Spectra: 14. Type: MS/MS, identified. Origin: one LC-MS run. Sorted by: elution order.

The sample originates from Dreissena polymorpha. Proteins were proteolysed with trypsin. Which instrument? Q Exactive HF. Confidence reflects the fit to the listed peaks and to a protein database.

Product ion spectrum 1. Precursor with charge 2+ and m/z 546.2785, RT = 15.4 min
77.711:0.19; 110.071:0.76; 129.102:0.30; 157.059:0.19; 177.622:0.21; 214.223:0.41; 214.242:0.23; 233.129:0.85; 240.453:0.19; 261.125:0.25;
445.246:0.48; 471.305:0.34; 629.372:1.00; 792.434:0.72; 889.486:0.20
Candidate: SDPYSAPARK (strong)
Modifications: none; Elemental formula: C47H74N14O16; Monoisotopic mass: 1090.5407 Da; Protein's organism: Dreissena polymorpha; Measured neutral mass: 1090.542 Da; Residues the ladder does not order: S1-D2, S5-A6, P7-K10
Peak assignments: 129.102 [y1-H2O]; 233.129 [internal PY-CO]; 261.125 [internal PY]; 445.246 [y8++]; 471.305 [y4]; 629.372 [y6]; 792.434 [y7]; 889.486 [y8]

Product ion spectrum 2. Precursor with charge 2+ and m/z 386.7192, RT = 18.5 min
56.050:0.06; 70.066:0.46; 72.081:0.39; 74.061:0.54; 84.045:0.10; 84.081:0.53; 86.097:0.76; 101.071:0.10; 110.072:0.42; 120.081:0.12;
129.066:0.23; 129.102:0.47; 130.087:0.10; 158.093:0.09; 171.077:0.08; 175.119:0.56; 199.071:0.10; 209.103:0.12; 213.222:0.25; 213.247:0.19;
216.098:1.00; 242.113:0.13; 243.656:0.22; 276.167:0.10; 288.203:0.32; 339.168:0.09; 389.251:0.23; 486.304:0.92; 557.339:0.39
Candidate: TNAPLTR (very strong)
Modifications: none; Elemental formula: C32H57N11O11; Monoisotopic mass: 771.4239 Da; Protein's organism: Dreissena polymorpha; Measured neutral mass: 771.424 Da; Residues the ladder does not order: T1-N2
Peak assignments: 70.066 [imm. P]; 74.061 [a1]; 86.097 [imm. L/I]; 158.093 [y1-NH3]; 175.119 [y1]; 199.071 [b2-NH3]; 216.098 [b2]; 243.656 [y4++]; 276.167 [y2]; 389.251 [y3]; 486.304 [y4]; 557.339 [y5]

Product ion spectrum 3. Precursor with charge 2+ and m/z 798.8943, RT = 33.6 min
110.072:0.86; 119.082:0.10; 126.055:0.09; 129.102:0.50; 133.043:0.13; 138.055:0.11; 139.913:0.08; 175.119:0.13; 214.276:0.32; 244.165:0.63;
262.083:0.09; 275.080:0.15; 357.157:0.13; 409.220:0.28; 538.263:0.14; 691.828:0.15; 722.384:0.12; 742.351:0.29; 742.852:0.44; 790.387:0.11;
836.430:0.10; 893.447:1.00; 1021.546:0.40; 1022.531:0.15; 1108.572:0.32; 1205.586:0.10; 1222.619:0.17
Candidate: ITC[Carbamidomethyl]NSKGNALEFSR (very strong)
Modifications: carbamidomethylation on C3; Elemental formula: C66H109N21O23S; Monoisotopic mass: 1595.7726 Da; Protein's organism: Dreissena polymorpha; Measured neutral mass: 1595.774 Da; Residues the ladder does not order: A9-L10, F12-S13
Peak assignments: 133.043 [imm. C(cam)]; 175.119 [y1]; 275.080 [internal C[Carbamidomethyl]N]; 357.157 [b3-H2O]; 409.220 [y3]; 538.263 [y4]; 691.828 [y12++]; 722.384 [y6]; 742.351 [y13++]; 742.852 [y13++ isotope]; 790.387 [p-NH3++]; 836.430 [y7]; 893.447 [y8]; 1021.546 [y9]; 1108.572 [y10]; 1205.586 [y11-NH3]; 1222.619 [y11]

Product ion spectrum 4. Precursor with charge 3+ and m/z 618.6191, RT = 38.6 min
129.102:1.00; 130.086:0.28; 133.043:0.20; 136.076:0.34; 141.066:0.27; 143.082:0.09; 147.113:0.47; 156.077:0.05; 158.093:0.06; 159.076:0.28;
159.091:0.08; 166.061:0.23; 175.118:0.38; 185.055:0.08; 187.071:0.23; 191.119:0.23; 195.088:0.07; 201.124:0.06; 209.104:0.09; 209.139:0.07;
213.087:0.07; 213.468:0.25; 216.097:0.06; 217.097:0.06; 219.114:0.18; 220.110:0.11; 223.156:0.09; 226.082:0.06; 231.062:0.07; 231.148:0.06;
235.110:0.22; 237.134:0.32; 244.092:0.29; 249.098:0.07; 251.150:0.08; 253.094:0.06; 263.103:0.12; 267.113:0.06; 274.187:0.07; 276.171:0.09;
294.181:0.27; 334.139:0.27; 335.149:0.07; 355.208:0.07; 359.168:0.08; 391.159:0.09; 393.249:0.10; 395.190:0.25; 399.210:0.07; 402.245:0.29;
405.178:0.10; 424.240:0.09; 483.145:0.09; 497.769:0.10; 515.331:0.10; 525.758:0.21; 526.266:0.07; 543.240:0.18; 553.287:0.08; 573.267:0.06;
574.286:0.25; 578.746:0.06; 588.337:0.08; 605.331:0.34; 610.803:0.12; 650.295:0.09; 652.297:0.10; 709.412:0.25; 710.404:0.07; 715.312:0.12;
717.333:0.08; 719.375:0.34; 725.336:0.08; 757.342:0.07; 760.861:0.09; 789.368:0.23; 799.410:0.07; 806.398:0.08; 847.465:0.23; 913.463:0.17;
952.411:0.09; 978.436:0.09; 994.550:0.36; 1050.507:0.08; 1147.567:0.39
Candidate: ADFAAAC[Carbamidomethyl]PHNGHPDVFK (very strong)
Modifications: carbamidomethylation on C7; Elemental formula: C82H116N24O24S; Monoisotopic mass: 1852.8315 Da; Protein's organism: Dreissena polymorpha; Measured neutral mass: 1852.835 Da; Residues the ladder does not order: A1-D2, A5-C7, G11-H12, P13-D14
Peak assignments: 129.102 [y1-H2O]; 130.086 [y1-NH3]; 133.043 [imm. C(cam)]; 147.113 [y1]; 159.076 [a2]; 187.071 [b2]; 276.171 [y2-H2O]; 294.181 [y2]; 334.139 [b3]; 393.249 [y3]; 405.178 [b4]; 525.758 [y9++]; 543.240 [internal PHNGH]; 574.286 [y10++]; 605.331 [y5]; 725.336 [y13++]; 760.861 [y14++]; 799.410 [y7]; 913.463 [y8]; 1050.507 [y9]; 1147.567 [y10]
Probable second peptide in the scan: NEFKMEQALK, 2+, precursor 619.32. Ions: 244.092 [b2]; 391.159 [b3]; 588.337 [y5]; 650.295 [b5]; 719.375 [y6]; 847.465 [y7]; 978.436 [b8]

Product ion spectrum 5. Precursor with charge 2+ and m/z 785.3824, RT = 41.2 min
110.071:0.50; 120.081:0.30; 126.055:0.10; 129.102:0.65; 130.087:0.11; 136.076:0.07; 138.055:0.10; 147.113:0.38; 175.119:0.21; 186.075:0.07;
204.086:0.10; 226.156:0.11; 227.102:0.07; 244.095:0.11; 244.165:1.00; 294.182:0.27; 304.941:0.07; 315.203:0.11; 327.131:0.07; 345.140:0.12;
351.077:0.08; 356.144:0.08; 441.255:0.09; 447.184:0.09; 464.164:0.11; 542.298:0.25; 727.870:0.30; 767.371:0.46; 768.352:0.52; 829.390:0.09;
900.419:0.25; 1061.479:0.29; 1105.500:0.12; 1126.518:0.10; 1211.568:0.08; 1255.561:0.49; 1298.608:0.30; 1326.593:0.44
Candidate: DMRPLSEAPEEAPK (very strong)
Modifications: none; Elemental formula: C66H108N18O24S; Monoisotopic mass: 1568.7505 Da; Protein's organism: Dreissena polymorpha; Measured neutral mass: 1568.750 Da; Residues the ladder does not order: M2-E7, P9-E10
Peak assignments: 129.102 [y1-H2O]; 130.087 [y1-NH3]; 147.113 [y1]; 226.156 [y2-H2O]; 244.165 [y2]; 315.203 [y3]; 356.144 [internal PEE]; 727.870 [y13++]; 829.390 [b7]; 900.419 [b8]; 1126.518 [b10]; 1255.561 [b11]; 1298.608 [a12]; 1326.593 [b12]

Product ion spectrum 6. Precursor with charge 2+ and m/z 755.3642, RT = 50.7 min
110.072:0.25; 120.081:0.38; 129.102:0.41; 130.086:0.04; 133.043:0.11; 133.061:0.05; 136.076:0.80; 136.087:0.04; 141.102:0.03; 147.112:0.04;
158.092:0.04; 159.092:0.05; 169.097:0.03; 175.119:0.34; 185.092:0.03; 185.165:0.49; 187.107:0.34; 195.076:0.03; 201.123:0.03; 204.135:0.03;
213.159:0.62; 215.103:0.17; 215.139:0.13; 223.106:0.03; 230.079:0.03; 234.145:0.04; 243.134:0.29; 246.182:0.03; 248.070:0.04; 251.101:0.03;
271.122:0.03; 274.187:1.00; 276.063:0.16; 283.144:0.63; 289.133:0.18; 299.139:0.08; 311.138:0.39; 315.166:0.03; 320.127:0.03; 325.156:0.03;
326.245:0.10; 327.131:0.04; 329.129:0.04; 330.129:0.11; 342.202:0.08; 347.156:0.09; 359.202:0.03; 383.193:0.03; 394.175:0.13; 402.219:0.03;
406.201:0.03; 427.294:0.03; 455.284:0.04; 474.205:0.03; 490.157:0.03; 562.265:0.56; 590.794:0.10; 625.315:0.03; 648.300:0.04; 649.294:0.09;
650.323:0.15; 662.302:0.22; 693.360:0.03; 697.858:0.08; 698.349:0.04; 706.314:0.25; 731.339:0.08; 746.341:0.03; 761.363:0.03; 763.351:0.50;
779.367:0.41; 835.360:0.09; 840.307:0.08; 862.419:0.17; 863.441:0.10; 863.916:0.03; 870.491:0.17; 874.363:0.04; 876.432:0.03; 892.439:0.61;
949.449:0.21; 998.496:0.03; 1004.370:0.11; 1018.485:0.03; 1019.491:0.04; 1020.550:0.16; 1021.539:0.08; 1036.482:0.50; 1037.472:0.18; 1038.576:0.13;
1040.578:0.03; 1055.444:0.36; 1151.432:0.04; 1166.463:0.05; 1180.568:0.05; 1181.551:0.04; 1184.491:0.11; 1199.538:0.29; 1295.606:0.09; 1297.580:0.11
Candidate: LVLEYGEGSPAC[Carbamidomethyl]SK (very strong)
Modifications: carbamidomethylation on C12; Elemental formula: C65H104N16O23S; Monoisotopic mass: 1508.7181 Da; Measured neutral mass: 1508.714 Da; Residues the ladder does not order: L1-V2, Y5-G6, P10-A11
Peak assignments: 129.102 [y1-H2O]; 130.086 [y1-NH3]; 133.043 [imm. C(cam)]; 136.076 [imm. Y]; 147.112 [y1]; 185.165 [a2]; 213.159 [b2]; 234.145 [y2]; 326.245 [b3]; 329.129 [internal PAC[Carbamidomethyl]]; 342.202 [internal VLE]; 394.175 [y3]; 427.294 [a4]; 455.284 [b4]; 562.265 [y5]; 649.294 [y6]; 706.314 [y7]; 835.360 [y8]; 874.363 [y9-H2O]; 1055.444 [y10]; 1166.463 [y11-H2O]; 1184.491 [y11]; 1297.580 [y12]

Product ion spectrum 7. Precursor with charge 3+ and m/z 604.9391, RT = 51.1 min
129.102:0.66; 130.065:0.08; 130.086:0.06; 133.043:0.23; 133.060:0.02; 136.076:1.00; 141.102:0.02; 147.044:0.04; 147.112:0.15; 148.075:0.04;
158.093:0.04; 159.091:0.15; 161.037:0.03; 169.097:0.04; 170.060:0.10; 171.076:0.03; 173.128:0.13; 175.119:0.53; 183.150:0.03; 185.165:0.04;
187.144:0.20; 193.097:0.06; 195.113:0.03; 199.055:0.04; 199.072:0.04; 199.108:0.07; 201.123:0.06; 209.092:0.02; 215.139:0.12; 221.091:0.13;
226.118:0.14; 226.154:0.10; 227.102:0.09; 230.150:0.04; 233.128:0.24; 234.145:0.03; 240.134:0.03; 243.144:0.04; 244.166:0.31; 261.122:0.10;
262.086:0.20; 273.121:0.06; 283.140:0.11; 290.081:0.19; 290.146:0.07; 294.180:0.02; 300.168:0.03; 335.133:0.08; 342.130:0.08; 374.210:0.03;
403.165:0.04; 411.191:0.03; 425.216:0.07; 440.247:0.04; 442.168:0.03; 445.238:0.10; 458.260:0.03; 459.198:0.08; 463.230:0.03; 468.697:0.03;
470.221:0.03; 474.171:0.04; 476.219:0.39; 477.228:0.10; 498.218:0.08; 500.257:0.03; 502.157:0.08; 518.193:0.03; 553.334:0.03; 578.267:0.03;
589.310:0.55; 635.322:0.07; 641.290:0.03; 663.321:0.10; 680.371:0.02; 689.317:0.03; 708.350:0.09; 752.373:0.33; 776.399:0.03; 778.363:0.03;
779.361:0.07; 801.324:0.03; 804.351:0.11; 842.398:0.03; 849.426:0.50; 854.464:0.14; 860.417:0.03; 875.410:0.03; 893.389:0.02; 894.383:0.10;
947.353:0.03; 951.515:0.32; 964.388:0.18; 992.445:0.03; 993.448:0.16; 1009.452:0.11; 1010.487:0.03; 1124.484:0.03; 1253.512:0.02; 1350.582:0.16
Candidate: YGNKPEDC[Carbamidomethyl]PYLWDR (very strong)
Modifications: carbamidomethylation on C8; Elemental formula: C81H113N21O25S; Monoisotopic mass: 1811.7937 Da; Protein's organism: Dreissena polymorpha; Measured neutral mass: 1811.795 Da; Residues the ladder does not order: Y1-G2, P5-E6, L11-W12
Peak assignments: 133.043 [imm. C(cam)]; 136.076 [imm. Y]; 158.093 [y1-NH3]; 159.091 [imm. W]; 175.119 [y1]; 193.097 [a2]; 199.108 [internal PE-CO]; 209.092 [internal PE-H2O]; 221.091 [b2]; 226.154 [internal KP]; 227.102 [internal PE]; 233.128 [internal PY-CO]; 243.144 [internal NK]; 261.122 [internal PY]; 273.121 [y2-NH3]; 290.146 [y2]; 300.168 [internal LW]; 335.133 [b3]; 342.130 [internal PED]; 374.210 [internal PYL]; 425.216 [y6++]; 459.198 [y3-NH3]; 463.230 [b4]; 470.221 [internal KPED]; 502.157 [internal PEDC[Carbamidomethyl]]; 589.310 [y4]; 752.373 [y5]; 804.351 [b7]; 849.426 [y6]; 947.353 [b8-NH3]; 964.388 [b8]; 1009.452 [y7]; 1124.484 [y8]; 1350.582 [y10]

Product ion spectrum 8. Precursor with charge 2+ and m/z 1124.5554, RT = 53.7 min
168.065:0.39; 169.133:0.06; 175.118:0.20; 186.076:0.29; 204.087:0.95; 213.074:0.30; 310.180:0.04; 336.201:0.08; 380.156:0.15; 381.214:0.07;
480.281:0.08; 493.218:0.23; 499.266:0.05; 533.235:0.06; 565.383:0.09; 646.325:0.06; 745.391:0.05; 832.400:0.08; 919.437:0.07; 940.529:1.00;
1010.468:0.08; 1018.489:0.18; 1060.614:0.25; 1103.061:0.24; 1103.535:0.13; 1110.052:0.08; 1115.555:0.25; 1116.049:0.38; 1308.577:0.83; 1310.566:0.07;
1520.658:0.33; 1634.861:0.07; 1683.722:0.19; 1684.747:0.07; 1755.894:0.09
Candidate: VLPVRYPDSTSNSPLEC[Carbamidomethyl]ASR (strong)
Modifications: carbamidomethylation on C17; Elemental formula: C95H154N28O33S; Monoisotopic mass: 2247.0954 Da; Measured neutral mass: 2247.096 Da; Residues the ladder does not order: V1-L2, P3-R5, P7-D8, S9-N12, P14-E16, C17-S19
Peak assignments: 175.118 [y1]; 493.218 [y4]; 565.383 [b5]; 832.400 [y7]; 919.437 [y8]; 940.529 [b8]; 1018.489 [y18++]; 1115.555 [p-H2O++]; 1116.049 [p-NH3++]; 1308.577 [y12]; 1520.658 [y14]; 1683.722 [y15]; 1755.894 [b16]

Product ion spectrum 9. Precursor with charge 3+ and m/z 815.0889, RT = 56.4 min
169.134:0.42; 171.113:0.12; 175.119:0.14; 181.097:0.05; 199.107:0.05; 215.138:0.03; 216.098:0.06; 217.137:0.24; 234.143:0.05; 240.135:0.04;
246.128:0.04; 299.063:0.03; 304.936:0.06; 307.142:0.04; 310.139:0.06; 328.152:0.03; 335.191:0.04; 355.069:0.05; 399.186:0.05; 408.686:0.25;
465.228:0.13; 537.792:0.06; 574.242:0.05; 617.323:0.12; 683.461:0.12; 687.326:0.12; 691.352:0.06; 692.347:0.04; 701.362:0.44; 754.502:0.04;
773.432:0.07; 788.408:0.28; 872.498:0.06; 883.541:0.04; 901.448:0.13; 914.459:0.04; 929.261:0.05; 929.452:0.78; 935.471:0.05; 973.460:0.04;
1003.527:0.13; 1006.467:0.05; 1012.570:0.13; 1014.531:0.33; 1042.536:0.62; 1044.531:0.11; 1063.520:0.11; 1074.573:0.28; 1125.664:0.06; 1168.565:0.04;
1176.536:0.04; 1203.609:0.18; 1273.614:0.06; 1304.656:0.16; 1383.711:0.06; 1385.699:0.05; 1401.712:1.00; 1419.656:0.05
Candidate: C[Carbamidomethyl]REQLELIPTEAMVRPGQTSK (very strong)
Modifications: carbamidomethylation on C1; Elemental formula: C102H175N31O34S2; Monoisotopic mass: 2442.2359 Da; Measured neutral mass: 2442.245 Da; Residues the ladder does not order: C1-Q4, P16-Q18, S20-K21
Peak assignments: 171.113 [internal PT-CO]; 181.097 [internal PT-H2O]; 199.107 [internal PT]; 234.143 [y2]; 310.139 [internal PTE-H2O]; 328.152 [internal PTE]; 335.191 [y3]; 399.186 [internal PTEA]; 408.686 [b6++]; 465.228 [b7++]; 537.792 [y10++]; 574.242 [b4]; 617.323 [y6]; 687.326 [b5]; 692.347 [y13-H2O++]; 701.362 [y13++]; 773.432 [y7]; 872.498 [y8]; 929.452 [b7]; 1003.527 [y9]; 1042.536 [b8]; 1074.573 [y10]; 1203.609 [y11]; 1304.656 [y12]; 1383.711 [y13-H2O]; 1401.712 [y13]
Probable second peptide in the scan: KEVYEYKSPEEEFPSGMLQR, 3+, precursor 816.06. Ions: 175.119 [y1]; 691.352 [y6]; 788.408 [y7]; 935.471 [y8]; 1419.656 [y12]

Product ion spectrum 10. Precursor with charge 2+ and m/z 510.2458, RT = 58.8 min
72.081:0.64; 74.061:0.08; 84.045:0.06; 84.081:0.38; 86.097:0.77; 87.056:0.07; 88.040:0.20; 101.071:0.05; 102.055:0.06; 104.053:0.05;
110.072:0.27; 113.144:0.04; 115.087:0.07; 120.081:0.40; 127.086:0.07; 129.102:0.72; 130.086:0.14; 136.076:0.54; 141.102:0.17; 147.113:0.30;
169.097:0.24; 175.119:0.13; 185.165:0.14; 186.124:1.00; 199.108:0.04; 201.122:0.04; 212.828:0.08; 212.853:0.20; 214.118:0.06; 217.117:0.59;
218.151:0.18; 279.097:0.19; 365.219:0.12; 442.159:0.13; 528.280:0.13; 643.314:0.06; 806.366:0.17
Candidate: NVYDYFAK (very strong)
Modifications: none; Elemental formula: C49H66N10O14; Monoisotopic mass: 1018.4760 Da; Protein's organism: Dreissena polymorpha; Measured neutral mass: 1018.477 Da; Residues the ladder does not order: N1-V2
Peak assignments: 72.081 [imm. V]; 84.081 [imm. K-NH3]; 87.056 [a1]; 88.040 [imm. D]; 120.081 [imm. F]; 129.102 [y1-H2O]; 130.086 [y1-NH3]; 136.076 [imm. Y]; 147.113 [y1]; 186.124 [a2]; 201.122 [y2-NH3]; 214.118 [b2]; 218.151 [y2]; 279.097 [internal YD]; 365.219 [y3]; 442.159 [internal YDY]; 528.280 [y4]; 643.314 [y5]; 806.366 [y6]

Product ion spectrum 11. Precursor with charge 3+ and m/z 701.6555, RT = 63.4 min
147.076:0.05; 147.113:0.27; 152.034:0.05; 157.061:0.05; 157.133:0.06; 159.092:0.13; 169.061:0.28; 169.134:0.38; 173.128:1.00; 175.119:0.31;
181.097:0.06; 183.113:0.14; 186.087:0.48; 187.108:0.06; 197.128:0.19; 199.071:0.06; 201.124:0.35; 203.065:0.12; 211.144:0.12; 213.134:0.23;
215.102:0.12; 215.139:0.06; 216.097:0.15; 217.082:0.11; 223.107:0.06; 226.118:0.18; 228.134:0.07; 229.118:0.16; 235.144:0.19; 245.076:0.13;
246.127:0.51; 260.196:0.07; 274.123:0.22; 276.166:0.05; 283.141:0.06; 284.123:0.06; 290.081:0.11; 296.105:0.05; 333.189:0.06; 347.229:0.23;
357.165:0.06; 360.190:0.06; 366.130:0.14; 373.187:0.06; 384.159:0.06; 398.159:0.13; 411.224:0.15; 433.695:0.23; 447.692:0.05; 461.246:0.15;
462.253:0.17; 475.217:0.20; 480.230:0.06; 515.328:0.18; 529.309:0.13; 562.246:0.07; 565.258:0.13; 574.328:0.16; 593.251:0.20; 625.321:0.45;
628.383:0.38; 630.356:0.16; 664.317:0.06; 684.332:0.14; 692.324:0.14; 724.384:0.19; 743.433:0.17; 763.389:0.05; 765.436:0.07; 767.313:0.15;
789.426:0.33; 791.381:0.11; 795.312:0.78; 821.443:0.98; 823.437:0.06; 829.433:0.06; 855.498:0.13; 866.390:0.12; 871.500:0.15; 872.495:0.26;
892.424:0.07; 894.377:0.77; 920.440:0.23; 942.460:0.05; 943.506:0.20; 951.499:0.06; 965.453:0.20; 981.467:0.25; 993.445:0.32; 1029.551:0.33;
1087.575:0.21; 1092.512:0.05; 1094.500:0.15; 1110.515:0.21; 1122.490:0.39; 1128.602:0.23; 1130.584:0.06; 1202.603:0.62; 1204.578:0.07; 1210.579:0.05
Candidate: SDFRC[Carbamidomethyl]EVVEC[Carbamidomethyl]PVYDSLK (very strong)
Modifications: carbamidomethylation on C5 and carbamidomethylation on C10; Elemental formula: C90H139N23O31S2; Monoisotopic mass: 2101.9449 Da; Protein's organism: Dreissena polymorpha; Measured neutral mass: 2101.945 Da; Residues the ladder does not order: S1-D2, F3-E6
Peak assignments: 147.113 [y1]; 203.065 [b2]; 260.196 [y2]; 347.229 [y3]; 360.190 [internal PVY]; 366.130 [internal YDS]; 398.159 [b6++]; 411.224 [y7++]; 447.692 [b7++]; 462.253 [y4]; 475.217 [internal PVYD]; 593.251 [internal FRC[Carbamidomethyl]E]; 625.321 [y5]; 724.384 [y6]; 767.313 [a6]; 795.312 [b6]; 821.443 [y7]; 894.377 [b7]; 965.453 [a8]; 981.467 [y8]; 993.445 [b8]; 1092.512 [y9-H2O]; 1094.500 [a9]; 1110.515 [y9]; 1122.490 [b9]

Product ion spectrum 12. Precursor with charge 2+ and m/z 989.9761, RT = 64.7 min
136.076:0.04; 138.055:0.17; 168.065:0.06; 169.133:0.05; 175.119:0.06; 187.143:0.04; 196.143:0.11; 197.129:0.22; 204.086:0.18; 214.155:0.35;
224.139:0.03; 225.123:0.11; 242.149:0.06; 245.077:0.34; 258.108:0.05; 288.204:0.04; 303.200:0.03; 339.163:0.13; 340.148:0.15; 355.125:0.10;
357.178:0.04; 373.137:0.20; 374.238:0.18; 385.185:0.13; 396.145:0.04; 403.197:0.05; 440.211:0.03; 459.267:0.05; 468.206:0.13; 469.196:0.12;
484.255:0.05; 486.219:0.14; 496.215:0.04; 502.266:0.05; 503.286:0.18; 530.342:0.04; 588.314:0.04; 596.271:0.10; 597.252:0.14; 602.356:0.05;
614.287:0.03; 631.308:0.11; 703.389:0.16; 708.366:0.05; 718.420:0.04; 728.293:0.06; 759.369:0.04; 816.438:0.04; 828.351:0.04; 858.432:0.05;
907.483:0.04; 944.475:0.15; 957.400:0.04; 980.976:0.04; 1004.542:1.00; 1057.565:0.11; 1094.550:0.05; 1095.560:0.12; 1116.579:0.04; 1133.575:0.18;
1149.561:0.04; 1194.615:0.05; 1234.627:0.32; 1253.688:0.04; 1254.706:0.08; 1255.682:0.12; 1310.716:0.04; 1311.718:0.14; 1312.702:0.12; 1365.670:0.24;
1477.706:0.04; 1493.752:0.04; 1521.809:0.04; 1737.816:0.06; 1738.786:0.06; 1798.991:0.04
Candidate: QIDEQMTEPGFTVEAGVK (very strong)
Modifications: none; Elemental formula: C85H135N21O31S; Monoisotopic mass: 1977.9354 Da; Protein's organism: Dreissena polymorpha; Measured neutral mass: 1977.938 Da; Residues the ladder does not order: Q1-I2, G10-F11, G16-K18
Peak assignments: 214.155 [a2]; 224.139 [b2-H2O]; 225.123 [b2-NH3]; 242.149 [b2]; 245.077 [internal DE]; 258.108 [internal EQ]; 303.200 [y3]; 339.163 [b3-H2O]; 340.148 [b3-NH3]; 355.125 [internal DEQ-H2O]; 357.178 [b3]; 373.137 [internal DEQ]; 374.238 [y4]; 403.197 [internal PGFT]; 468.206 [b4-H2O]; 469.196 [b4-NH3]; 486.219 [b4]; 502.266 [internal PGFTV]; 503.286 [y5]; 596.271 [b5-H2O]; 597.252 [b5-NH3]; 602.356 [y6]; 614.287 [b5]; 631.308 [internal PGFTVE]; 703.389 [y7]; 728.293 [b6-NH3]; 828.351 [b7-H2O]; 907.483 [y9]; 957.400 [b8-H2O]; 980.976 [p-H2O++]; 1004.542 [y10]; 1116.579 [y11-NH3]; 1133.575 [y11]; 1234.627 [y12]; 1365.670 [y13]; 1493.752 [y14]; 1737.816 [y16]

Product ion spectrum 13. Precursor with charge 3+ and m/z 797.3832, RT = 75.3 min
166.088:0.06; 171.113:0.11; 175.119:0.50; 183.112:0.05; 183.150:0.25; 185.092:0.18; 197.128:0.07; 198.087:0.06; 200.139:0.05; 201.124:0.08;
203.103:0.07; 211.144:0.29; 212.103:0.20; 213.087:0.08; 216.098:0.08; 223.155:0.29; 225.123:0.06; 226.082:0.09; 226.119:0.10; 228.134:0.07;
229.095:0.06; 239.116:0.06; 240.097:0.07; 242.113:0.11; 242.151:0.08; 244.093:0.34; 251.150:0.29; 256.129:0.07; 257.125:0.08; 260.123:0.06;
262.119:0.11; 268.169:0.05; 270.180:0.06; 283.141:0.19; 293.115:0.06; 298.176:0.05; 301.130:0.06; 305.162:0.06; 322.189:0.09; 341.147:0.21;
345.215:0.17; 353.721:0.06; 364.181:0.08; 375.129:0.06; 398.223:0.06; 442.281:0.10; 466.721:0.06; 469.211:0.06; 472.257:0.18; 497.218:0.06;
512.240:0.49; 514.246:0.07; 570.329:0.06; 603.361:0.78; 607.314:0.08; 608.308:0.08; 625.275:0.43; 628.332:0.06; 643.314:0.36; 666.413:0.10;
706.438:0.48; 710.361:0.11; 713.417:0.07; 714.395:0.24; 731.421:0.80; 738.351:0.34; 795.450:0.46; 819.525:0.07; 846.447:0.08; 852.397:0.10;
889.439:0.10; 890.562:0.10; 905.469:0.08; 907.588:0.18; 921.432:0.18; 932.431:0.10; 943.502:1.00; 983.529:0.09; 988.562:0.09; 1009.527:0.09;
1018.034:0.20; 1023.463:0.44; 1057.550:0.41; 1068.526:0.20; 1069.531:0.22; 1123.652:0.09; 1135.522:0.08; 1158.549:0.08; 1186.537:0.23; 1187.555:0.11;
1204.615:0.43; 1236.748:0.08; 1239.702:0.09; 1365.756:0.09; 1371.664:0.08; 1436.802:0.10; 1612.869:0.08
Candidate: HIMDQINNGYFNPDQPALFR (very strong)
Modifications: none; Elemental formula: C107H156N30O31S; Monoisotopic mass: 2389.1273 Da; Protein's organism: Dreissena polymorpha; Measured neutral mass: 2389.128 Da; Residues the ladder does not order: H1-I2, M3-D4, N8-G9, P16-L18
Peak assignments: 175.119 [y1]; 185.092 [internal PD-CO]; 200.139 [internal IN-CO]; 212.103 [internal NP]; 213.087 [internal PD]; 216.098 [internal DQ-CO]; 223.155 [a2]; 226.119 [internal QP]; 228.134 [internal IN]; 229.095 [internal NN]; 242.151 [internal QI]; 244.093 [internal DQ]; 251.150 [b2]; 262.119 [internal FN]; 305.162 [y2-NH3]; 322.189 [y2]; 341.147 [internal PDQ]; 364.181 [b3-H2O]; 472.257 [y8++]; 497.218 [b4]; 512.240 [b9++]; 603.361 [y5]; 625.275 [b5]; 714.395 [y6-NH3]; 731.421 [y6]; 738.351 [b6]; 846.447 [y7]; 852.397 [b7]; 943.502 [y8]; 1023.463 [b9]; 1057.550 [y9]; 1186.537 [b10]; 1204.615 [y10]

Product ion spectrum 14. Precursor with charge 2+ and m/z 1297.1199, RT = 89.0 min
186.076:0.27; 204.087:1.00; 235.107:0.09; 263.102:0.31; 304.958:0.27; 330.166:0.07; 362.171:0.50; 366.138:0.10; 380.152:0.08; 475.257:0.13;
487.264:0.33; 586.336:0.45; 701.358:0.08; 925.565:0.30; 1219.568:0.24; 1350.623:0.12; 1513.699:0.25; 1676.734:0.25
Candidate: DFVLLDTLYYMEC[Carbamidomethyl]KTDVPNTR (very strong)
Modifications: carbamidomethylation on C13; Elemental formula: C115H177N27O37S2; Monoisotopic mass: 2592.2240 Da; Measured neutral mass: 2592.225 Da; Residues the ladder does not order: D1-F2, L5-L8, E12-T15, P18-R21
Peak assignments: 235.107 [a2]; 263.102 [b2]; 330.166 [internal LDT]; 362.171 [b3]; 475.257 [b4]; 487.264 [y4]; 586.336 [y5]; 701.358 [y6]; 1219.568 [y10]; 1350.623 [y11]; 1513.699 [y12]; 1676.734 [y13]